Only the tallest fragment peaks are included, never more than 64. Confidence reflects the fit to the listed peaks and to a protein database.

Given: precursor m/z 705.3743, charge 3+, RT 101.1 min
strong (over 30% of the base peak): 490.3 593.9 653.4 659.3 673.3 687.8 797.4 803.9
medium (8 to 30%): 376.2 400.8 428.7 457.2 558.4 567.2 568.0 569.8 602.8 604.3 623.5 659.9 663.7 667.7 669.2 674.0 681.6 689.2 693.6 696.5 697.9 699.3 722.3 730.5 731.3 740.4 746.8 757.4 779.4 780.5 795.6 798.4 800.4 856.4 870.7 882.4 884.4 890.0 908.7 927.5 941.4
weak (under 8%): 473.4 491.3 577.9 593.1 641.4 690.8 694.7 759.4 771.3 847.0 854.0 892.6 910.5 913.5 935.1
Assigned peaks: 376.2 [y1 +K[+229.1629]]; 490.3 [y2 +N]; 653.4 [y3 +Y]; 740.4 [y4 +S]; 797.4 [y5 +G]; 910.5 [y6 +L]; 759.4 [b5]; 567.2 [b8 2+ +C[+57.0215]LT]; 602.8 [b9 2+ +A]; 659.3 [b10 2+ +L]; 687.8 [b11 2+ +G]; 779.4 [y5-H2O]; 593.9 [b9-H2O 2+]; 803.9 [b13-H2O 2+]; 731.3 [b12 2+ or a5]; 798.4 [y5 M+1]
What it could be:
1) [+229.1629]-AIC[+57.0215]QGC[+57.0215]LTALGSYNK[+229.1629] (confident, 99%)
PTMs: a TMT 6/10/11-plex tag on the N-terminus, carbamidomethylation on C3, carbamidomethylation on C6 and a TMT 6/10/11-plex tag on K15
Calculated monoisotopic mass: 2113.1066 Da
Precursor error: -2.6 ppm
Share of listed intensity explained: 49%
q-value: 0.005
Organism: Homo sapiens
Precursor neutral mass: 2113.101 Da

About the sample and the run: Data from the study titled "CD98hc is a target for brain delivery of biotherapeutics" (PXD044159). The origin of the sample is Homo sapiens. Proteolysis was carried out with trypsin. Measured on Orbitrap Fusion (CID). Low-resolution MS/MS; allow 0.5 m/z on fragment masses.